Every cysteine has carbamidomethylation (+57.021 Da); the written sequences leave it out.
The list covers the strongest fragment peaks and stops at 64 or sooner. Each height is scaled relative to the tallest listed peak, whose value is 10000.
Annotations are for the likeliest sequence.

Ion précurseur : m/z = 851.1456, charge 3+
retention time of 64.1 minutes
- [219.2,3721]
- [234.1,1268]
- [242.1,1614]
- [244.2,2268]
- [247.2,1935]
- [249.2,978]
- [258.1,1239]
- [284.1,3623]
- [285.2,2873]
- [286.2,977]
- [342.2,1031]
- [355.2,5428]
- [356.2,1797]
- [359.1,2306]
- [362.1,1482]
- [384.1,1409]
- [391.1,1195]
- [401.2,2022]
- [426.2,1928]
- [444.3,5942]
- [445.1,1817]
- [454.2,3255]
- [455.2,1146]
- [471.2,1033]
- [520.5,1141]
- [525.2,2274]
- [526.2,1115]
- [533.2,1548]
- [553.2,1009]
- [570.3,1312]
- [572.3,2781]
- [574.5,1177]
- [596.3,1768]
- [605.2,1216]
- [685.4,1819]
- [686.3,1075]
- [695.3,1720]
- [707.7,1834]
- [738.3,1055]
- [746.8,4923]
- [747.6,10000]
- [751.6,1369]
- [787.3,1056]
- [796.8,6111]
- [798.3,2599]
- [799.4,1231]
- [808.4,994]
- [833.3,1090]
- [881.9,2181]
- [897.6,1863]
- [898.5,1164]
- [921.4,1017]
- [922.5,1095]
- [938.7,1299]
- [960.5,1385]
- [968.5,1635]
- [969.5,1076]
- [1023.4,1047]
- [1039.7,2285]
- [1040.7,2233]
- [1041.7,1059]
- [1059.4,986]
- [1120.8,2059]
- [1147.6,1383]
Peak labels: y2 (234.1) | y4 (444.3) | y5 (572.3) | y6 (685.4) | y8 (897.6) | y9 (968.5) | y10 (1039.7) | y10 2+ (520.5) | y15 2+ (746.8) | y16 2+ (796.8) | y19 2+ (938.7) | b2 (247.2) | b3 (362.1) | b5 (605.2) | b9 (960.5) | b10 (1059.4) | a2 (219.2) | y4 isotope (445.1) | y8 isotope (898.5) | y9 isotope (969.5)
Candidate: VFDQDANGLVPGEAVAAVLLKPLSK
Confidence in the match: almost certain
Calculated monoisotopic mass: 2550.4057 Da; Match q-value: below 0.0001; Protein match: Polyketide synthase PksM (pksM, P40872); Order not fixed by the main ion series: V1-F2, Q4-D5, N7-L9, P11-V15, V18-L19, P22-L23, S24-K25

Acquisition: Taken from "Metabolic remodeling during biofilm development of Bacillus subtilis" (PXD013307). Derived from Bacillus subtilis subsp. subtilis NCIB 3610 = ATCC 6051 = DSM 10. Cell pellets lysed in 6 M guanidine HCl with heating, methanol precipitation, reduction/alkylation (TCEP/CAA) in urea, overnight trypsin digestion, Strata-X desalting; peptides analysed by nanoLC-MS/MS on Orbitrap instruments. Conditions of this sample: strain: NCIB 3610; material: pellicle biofilm cells; time: 32 h. Protein cleavage by trypsin. Fragmentation was carried out by HCD. Fragment tolerance: 0.5 m/z.